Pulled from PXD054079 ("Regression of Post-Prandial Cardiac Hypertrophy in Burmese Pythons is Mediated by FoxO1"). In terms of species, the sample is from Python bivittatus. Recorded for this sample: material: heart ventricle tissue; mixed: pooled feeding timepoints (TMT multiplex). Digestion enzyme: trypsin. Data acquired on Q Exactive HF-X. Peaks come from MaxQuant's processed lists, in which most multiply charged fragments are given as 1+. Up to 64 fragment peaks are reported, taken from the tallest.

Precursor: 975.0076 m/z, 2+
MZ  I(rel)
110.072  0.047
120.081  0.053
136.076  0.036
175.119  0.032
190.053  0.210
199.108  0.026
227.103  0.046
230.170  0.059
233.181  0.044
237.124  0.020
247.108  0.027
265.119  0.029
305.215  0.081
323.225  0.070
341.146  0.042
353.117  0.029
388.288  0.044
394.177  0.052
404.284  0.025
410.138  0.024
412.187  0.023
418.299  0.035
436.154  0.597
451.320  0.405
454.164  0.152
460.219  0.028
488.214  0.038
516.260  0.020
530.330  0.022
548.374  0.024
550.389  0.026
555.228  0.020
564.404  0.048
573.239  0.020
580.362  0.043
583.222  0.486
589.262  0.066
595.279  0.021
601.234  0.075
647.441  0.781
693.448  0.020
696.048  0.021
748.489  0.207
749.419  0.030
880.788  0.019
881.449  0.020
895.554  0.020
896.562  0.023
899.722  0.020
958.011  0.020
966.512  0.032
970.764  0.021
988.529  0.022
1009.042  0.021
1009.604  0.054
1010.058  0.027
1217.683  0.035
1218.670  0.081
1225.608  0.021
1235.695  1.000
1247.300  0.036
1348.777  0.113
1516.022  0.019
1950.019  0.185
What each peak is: y1 = 451.320, y2 = 550.389, y3 = 647.441, y4 = 748.489, y5 = 895.554, y6 = 1009.604, y8 = 1235.695, y9 = 1348.777, b1 = 190.053, b2 = 353.117, b3 = 454.164, b4 = 601.234, y8-18 = 1217.683, y8-17 = 1218.670, b3-18 = 436.154, b4-18 = 583.222, a4 = 573.239, internal-TP = 199.108, internal-PE = 227.103, internal-YT-28 = 237.124, internal-YT-18 = 247.108, internal-YT = 265.119, internal-PEN = 341.146, internal-YTF-18 = 394.177, internal-YTF = 412.187, internal-NFTP = 460.219, internal-PENF = 488.214, internal-PENFT = 589.262, imm F = 120.081, imm Y = 136.076, tag ion = 305.215, y5 M+1 = 896.562
Peptide candidates:
1. [+42.0106]-M[+15.9949]YTFLPENFTPVK[+304.2071] | 99%
Modified residues: acetylation on the N-terminus, oxidation on M1 and a TMTpro tag on K13
Monoisotopic mass: 1947.9977 Da
Share of listed intensity explained: 81%
Bonds covered: 11 of 12
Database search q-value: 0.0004
From protein: Myogenesis-regulating glycosidase (MYORG, A0A9F2R6D9)
Taxon: Python bivittatus
Observed mass: 1948.001 Da